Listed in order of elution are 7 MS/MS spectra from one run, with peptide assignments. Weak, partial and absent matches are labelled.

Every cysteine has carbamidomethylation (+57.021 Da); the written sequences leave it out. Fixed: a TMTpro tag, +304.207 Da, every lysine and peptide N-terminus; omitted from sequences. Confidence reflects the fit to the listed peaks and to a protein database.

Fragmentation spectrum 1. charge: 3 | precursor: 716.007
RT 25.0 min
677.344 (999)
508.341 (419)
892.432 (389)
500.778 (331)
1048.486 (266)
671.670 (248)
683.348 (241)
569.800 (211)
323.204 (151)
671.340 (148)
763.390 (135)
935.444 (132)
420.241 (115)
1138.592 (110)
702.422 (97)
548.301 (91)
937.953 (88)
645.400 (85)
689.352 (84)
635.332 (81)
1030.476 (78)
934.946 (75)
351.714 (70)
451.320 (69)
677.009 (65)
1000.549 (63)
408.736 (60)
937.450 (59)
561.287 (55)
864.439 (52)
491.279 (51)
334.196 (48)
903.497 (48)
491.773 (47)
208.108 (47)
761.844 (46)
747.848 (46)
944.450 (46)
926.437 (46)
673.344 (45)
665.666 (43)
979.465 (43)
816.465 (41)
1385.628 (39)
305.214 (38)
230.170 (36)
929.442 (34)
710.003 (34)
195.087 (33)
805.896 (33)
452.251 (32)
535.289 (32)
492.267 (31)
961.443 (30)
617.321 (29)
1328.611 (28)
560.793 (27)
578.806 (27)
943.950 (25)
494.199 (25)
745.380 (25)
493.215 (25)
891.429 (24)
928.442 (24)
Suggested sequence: DAGSQESS[Phospho]PSNGHGK, 99%
Theoretical neutral mass: 2144.9985 Da
Bond coverage: 14 of 14
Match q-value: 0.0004
Measured neutral mass: 2144.999 Da
Fragment ions: 195.087 [internal-GH], 305.214 [intact tag], 323.204 [y3 2+], 351.714 [y4 2+], 408.736 [y5 2+], 420.241 [b1], 451.320 [y1], 452.251 [y6 2+], 491.279 [b2], 491.773 [y7-H2O 2+], 492.267 [y7-NH3 2+], 493.215 [internal-PSNGH], 500.778 [y7 2+], 508.341 [y2], 535.289 [y8-H3PO4 2+], 548.301 [b3], 578.806 [y9-H3PO4 2+], 617.321 [b4-H2O], 635.332 [b4], 645.400 [y3], 683.348 [p-H3PO4 3+], 702.422 [y4], 710.003 [p-H2O 3+], 745.380 [b5-H2O], 763.390 [b5], 816.465 [y5], 864.439 [a6], 892.432 [b6], 903.497 [y6], 979.465 [b7], 1000.549 [y7], 1048.486 [b8-H3PO4]

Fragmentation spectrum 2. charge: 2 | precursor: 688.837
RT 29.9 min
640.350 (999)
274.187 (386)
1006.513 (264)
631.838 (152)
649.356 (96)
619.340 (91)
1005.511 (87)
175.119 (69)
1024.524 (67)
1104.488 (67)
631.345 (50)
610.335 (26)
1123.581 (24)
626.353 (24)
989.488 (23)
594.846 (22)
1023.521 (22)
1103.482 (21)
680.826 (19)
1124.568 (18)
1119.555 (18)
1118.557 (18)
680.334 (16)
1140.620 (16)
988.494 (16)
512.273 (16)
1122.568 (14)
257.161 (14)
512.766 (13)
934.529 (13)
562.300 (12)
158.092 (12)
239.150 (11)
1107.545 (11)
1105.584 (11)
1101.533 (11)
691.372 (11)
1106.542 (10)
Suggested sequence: CRS[Phospho]LSDVR, 55%; alternatively CRSLS[Phospho]DVR, 35%
Same sequence; the site is what is uncertain.
Measured neutral mass: 1375.659 Da
Fragment ions (best match): 158.092 [y1-NH3], 175.119 [y1], 257.161 [y2-NH3], 274.187 [y2], 680.334 [p-NH3 2+], 1005.511 [b6-H3PO4], 1103.482 [b6]

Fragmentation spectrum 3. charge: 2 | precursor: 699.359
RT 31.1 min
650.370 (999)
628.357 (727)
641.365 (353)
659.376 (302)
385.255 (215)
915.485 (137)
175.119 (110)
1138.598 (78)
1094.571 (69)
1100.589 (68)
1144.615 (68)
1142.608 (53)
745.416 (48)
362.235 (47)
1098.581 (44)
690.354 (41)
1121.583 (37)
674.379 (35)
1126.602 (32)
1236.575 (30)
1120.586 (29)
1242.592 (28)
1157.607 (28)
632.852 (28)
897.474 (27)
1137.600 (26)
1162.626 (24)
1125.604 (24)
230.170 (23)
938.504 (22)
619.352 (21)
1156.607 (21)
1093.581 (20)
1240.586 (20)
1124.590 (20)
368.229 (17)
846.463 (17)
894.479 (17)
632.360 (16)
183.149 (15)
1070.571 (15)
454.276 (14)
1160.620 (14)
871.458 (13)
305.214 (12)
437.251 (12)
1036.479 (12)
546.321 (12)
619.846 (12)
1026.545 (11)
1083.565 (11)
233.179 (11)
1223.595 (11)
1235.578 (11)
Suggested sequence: GPSQATS[Phospho]PIR, 99%
Theoretical neutral mass: 1396.7036 Da
Bond coverage: 7 of 9
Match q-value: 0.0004
Measured neutral mass: 1396.703 Da
Fragment ions: 175.119 [y1], 305.214 [intact tag], 362.235 [b1], 368.229 [y3-NH3], 385.255 [y3], 454.276 [y4-H3PO4], 546.321 [b3], 650.370 [p-H3PO4 2+], 674.379 [b4], 690.354 [p-H2O 2+], 745.416 [b5], 846.463 [b6], 915.485 [b7-H3PO4], 938.504 [y9-H3PO4], 1036.479 [y9], 1223.595 [b9]

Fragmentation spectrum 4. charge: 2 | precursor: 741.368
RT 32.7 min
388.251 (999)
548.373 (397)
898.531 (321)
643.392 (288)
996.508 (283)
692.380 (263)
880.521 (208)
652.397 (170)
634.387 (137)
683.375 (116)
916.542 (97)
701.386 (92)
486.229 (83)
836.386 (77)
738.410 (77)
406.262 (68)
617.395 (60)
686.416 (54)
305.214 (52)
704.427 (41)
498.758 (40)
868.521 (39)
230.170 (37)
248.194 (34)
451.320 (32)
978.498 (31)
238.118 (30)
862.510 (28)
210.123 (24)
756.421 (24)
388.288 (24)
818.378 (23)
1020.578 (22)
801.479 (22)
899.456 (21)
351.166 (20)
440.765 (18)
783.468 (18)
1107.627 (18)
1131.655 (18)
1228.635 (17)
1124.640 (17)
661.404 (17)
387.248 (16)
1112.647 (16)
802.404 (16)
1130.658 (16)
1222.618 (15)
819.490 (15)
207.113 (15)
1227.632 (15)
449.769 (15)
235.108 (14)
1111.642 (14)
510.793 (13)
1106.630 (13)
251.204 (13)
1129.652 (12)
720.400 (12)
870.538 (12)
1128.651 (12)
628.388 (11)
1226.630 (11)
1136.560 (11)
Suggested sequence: T[Phospho]PPSS[Phospho]PK, 95%
Theoretical neutral mass: 1480.7225 Da
Bond coverage: 5 of 6
Measured neutral mass: 1480.721 Da
Fragment ions: 305.214 [intact tag], 449.769 [y6-H3PO4 2+], 451.320 [y1], 486.229 [b1], 498.758 [y6 2+], 548.373 [y2], 617.395 [y3-H3PO4], 692.380 [p-H3PO4 2+], 704.427 [y4-H3PO4], 801.479 [y5-H3PO4], 802.404 [y4], 836.386 [b5-H3PO4], 898.531 [y6-H3PO4], 899.456 [y5], 978.498 [y6-H2O], 996.508 [y6]

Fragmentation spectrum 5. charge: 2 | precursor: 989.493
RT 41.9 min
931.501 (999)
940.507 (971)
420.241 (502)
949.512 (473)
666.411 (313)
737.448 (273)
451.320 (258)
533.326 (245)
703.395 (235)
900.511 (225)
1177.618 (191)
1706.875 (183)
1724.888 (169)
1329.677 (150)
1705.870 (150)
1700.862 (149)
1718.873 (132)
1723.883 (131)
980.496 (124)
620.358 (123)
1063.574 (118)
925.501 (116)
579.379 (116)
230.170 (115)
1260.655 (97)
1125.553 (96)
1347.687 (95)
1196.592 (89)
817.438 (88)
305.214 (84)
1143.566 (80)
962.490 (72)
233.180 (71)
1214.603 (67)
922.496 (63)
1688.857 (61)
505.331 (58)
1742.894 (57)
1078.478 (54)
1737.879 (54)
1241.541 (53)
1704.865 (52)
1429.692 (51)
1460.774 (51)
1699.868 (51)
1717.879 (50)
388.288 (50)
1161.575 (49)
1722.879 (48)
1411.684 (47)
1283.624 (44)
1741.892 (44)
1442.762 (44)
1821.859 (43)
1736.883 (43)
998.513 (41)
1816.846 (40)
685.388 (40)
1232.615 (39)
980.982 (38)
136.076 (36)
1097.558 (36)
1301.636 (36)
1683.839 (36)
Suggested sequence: DIST[Phospho]NYYASQK, 99%
Theoretical neutral mass: 1976.9742 Da
Bond coverage: 10 of 10
Measured neutral mass: 1976.971 Da
Fragment ions: 136.076 [imm(Y)], 305.214 [intact tag], 420.241 [b1], 451.320 [y1], 505.331 [a2], 533.326 [b2], 579.379 [y2], 620.358 [b3], 666.411 [y3], 703.395 [b4-H3PO4], 737.448 [y4], 817.438 [b5-H3PO4], 900.511 [y5], 940.507 [p-H3PO4 2+], 980.496 [p-H2O 2+], 980.982 [p-NH3 2+], 1063.574 [y6], 1078.478 [b6], 1143.566 [b7-H3PO4], 1177.618 [y7], 1214.603 [b8-H3PO4], 1241.541 [b7], 1260.655 [y8-H3PO4], 1301.636 [b9-H3PO4], 1347.687 [y9-H3PO4], 1429.692 [b10-H3PO4], 1460.774 [y10-H3PO4]

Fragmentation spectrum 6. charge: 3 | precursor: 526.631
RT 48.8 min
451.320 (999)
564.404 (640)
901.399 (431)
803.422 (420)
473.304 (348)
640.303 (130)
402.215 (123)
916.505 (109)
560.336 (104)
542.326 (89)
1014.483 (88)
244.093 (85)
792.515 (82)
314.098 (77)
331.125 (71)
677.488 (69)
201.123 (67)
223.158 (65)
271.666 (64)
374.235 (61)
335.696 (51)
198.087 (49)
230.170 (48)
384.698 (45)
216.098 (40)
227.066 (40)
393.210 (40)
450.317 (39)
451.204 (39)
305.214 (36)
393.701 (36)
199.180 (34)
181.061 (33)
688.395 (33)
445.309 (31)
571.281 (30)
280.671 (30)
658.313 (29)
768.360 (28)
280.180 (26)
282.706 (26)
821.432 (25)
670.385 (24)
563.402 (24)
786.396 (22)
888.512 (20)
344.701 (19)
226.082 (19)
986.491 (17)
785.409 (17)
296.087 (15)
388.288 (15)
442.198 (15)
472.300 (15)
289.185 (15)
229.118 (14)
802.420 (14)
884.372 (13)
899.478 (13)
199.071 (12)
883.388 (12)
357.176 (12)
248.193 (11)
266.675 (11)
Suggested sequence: S[Phospho]VSQDLIK, 99%
Theoretical neutral mass: 1576.8723 Da
Bond coverage: 6 of 7
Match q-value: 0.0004
Measured neutral mass: 1576.871 Da
Fragment ions: 198.087 [internal-SQ-H2O], 201.123 [internal-DL-CO], 216.098 [internal-SQ], 229.118 [internal-DL], 244.093 [internal-QD], 282.706 [y2 2+], 305.214 [intact tag], 331.125 [internal-SQD], 357.176 [internal-QDL], 451.320 [y1], 473.304 [b2-H3PO4], 560.336 [b3-H3PO4], 564.404 [y2], 571.281 [b2], 640.303 [b3-H2O], 658.313 [b3], 677.488 [y3], 688.395 [b4-H3PO4], 768.360 [b4-H2O], 792.515 [y4], 803.422 [b5-H3PO4], 883.388 [b5-H2O], 884.372 [b5-NH3], 901.399 [b5], 916.505 [b6-H3PO4], 986.491 [a6], 1014.483 [b6]

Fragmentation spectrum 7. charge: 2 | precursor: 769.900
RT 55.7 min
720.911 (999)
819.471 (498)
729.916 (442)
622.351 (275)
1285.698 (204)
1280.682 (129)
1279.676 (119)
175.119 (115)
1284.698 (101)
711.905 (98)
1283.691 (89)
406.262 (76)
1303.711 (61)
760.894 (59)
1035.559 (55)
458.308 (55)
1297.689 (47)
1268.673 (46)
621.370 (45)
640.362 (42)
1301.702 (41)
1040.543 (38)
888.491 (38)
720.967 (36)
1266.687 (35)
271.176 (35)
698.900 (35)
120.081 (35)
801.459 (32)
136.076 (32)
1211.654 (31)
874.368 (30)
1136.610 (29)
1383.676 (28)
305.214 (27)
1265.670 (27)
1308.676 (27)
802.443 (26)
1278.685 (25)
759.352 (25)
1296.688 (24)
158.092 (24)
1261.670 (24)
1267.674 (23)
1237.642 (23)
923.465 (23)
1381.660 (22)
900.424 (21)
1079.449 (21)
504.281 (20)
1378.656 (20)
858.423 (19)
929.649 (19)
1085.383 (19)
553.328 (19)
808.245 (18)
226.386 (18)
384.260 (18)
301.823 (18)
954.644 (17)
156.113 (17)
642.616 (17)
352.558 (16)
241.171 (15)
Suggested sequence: TFS[Phospho]PTYGLLR, 99%
Theoretical neutral mass: 1537.7866 Da
Bond coverage: 6 of 9
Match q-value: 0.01
Measured neutral mass: 1537.785 Da
Fragment ions: 120.081 [imm(F)], 136.076 [imm(Y)], 158.092 [y1-NH3], 175.119 [y1], 271.176 [y2-NH3], 305.214 [intact tag], 384.260 [y3-NH3], 406.262 [b1], 458.308 [y4], 553.328 [b2], 621.370 [y5], 622.351 [b3-H3PO4], 720.911 [p-H3PO4 2+], 760.894 [p-H2O 2+], 801.459 [y7-H2O], 802.443 [y7-NH3], 819.471 [y7], 888.491 [y8-H3PO4], 900.424 [b5-H2O], 1035.559 [y9-H3PO4], 1040.543 [b7-H3PO4]

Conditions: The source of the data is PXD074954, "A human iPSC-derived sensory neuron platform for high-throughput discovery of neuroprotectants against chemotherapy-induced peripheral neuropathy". The specimen is from Homo sapiens. Conditions of this sample: run type: fraction series; extract: Fe-NTA phosphopeptide enrichment; fraction: 21. Digestion enzyme: trypsin. Spectra were recorded on Orbitrap Ascend using HCD fragmentation.